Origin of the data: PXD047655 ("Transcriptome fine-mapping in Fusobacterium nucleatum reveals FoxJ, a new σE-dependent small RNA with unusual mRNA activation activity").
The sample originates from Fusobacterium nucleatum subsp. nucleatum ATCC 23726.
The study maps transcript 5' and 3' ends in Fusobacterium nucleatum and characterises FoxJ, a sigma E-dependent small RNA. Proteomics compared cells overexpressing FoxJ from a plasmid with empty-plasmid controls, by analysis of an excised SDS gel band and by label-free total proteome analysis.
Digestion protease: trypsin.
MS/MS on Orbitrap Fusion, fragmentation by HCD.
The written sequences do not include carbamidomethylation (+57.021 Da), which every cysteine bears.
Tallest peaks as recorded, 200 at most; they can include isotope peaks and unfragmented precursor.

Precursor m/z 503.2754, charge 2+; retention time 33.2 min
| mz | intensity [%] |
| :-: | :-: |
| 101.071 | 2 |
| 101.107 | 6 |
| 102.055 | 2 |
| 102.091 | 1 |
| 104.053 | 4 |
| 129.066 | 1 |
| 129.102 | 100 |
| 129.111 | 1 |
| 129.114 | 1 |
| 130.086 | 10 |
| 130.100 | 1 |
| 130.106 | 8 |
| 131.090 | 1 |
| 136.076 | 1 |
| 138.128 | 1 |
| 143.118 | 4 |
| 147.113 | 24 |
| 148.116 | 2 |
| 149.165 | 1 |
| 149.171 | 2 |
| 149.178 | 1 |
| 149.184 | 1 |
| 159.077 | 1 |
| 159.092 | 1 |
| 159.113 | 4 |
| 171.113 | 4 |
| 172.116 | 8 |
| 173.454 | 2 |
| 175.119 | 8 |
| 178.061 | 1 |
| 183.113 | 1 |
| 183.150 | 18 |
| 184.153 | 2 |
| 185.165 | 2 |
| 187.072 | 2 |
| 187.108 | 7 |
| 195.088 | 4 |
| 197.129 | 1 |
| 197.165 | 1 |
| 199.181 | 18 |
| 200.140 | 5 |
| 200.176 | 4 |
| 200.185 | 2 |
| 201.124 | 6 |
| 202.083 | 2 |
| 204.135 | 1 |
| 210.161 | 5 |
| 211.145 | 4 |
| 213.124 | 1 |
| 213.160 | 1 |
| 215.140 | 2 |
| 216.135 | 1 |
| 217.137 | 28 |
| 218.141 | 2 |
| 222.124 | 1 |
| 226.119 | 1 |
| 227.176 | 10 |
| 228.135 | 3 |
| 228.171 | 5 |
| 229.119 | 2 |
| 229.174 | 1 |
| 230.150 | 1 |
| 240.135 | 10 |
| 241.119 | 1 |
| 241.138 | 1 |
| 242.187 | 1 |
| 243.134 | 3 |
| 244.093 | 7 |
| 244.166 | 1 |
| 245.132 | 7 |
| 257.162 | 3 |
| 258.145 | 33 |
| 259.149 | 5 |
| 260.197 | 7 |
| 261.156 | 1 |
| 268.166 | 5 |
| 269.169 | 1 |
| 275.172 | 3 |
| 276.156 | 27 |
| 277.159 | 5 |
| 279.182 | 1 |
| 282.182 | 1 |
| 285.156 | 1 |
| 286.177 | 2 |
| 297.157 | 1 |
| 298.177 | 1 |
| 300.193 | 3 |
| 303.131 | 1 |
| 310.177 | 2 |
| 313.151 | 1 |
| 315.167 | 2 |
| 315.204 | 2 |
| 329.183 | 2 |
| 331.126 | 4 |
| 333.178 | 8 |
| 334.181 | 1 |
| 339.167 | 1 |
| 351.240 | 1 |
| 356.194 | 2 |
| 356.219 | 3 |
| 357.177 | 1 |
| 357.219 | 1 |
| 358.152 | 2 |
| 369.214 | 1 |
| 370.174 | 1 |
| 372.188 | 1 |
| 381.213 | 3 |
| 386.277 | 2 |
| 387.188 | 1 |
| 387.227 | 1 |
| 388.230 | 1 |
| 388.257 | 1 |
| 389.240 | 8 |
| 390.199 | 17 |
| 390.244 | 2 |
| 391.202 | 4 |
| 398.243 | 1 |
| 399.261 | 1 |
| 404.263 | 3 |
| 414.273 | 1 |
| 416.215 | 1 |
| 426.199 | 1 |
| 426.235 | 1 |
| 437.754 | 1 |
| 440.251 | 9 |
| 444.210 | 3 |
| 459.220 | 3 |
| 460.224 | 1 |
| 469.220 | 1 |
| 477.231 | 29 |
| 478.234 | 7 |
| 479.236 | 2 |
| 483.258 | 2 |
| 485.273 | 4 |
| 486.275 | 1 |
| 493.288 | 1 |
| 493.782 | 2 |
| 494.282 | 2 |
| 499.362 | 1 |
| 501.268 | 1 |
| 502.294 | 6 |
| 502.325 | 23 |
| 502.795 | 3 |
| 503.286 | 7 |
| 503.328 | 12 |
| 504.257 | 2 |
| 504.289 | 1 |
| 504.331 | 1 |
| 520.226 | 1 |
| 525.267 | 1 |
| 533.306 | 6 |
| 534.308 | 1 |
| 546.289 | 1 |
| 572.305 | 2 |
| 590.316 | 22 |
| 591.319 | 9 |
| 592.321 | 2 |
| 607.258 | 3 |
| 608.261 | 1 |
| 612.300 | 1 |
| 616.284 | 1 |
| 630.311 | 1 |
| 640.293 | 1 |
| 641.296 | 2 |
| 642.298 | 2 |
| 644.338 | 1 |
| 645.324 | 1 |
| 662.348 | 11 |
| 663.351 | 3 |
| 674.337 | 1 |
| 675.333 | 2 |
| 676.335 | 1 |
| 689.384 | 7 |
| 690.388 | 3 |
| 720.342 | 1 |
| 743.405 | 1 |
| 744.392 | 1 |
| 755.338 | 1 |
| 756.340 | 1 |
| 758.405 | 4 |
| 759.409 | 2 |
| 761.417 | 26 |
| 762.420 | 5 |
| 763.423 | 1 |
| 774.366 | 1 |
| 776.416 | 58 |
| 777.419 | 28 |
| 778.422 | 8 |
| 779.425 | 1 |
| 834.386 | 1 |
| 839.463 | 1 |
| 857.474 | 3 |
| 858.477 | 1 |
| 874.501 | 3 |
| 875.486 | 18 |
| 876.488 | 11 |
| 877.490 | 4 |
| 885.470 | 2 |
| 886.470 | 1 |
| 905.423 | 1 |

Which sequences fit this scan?
MIVEETKR
Confidence in the match: 0.99

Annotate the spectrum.
* 101.107 = Imm-K
* 102.055 = Imm-E
* 104.053 = Imm-M
* 129.114 = Imm-R
* 175.119 = y1
* 217.137 = a2
* 218.141 = a2 isotope
* 245.132 = b2
* 381.213 = y6++
* 404.263 = y3
* 416.215 = b7++
* 437.754 = y7++
* 533.306 = y4
* 534.308 = y4 isotope
* 644.338 = y5-H2O
* 645.324 = y5-NH3
* 662.348 = y5
* 663.351 = y5 isotope
* 743.405 = y6-H2O
* 744.392 = y6-NH3
* 761.417 = y6
* 762.420 = y6 isotope
* 763.423 = y6 2nd isotope
* 857.474 = y7-NH3
* 858.477 = y7-NH3 isotope
* 874.501 = y7

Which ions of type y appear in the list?
y1, y3, y4, y5, y6 and y7.

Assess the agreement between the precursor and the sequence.
Theory gives m/z 503.2735; the error is then +3.8 ppm.

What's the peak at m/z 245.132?
You are looking at b2 at m/z 245.132, which corresponds to the first 2 residues (MI), charge 1+.

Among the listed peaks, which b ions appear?
b2 and b7.